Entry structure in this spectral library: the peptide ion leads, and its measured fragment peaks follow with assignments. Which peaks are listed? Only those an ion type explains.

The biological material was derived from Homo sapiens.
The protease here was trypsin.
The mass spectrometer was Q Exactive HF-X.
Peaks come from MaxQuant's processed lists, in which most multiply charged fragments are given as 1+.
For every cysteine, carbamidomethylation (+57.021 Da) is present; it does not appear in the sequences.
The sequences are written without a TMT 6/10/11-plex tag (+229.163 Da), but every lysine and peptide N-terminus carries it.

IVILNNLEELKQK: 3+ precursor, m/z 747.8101
BEGIN PEAKS
101.071 5 Q immonium
102.055 4 E immonium
230.171 100 whole tag
315.260 15 a1
343.255 27 b1
376.277 24 y1
414.329 3 a2
442.324 20 b2
504.337 9 y2
555.409 17 b3
668.493 8 b4
782.538 4 b5
861.596 5 y3
896.580 5 b6
974.679 6 y4
1103.722 6 y5
1232.762 5 y6
1459.896 3 y8
1687.024 5 y10
2241.424 31 precursor
END PEAKS
Conf.: 99%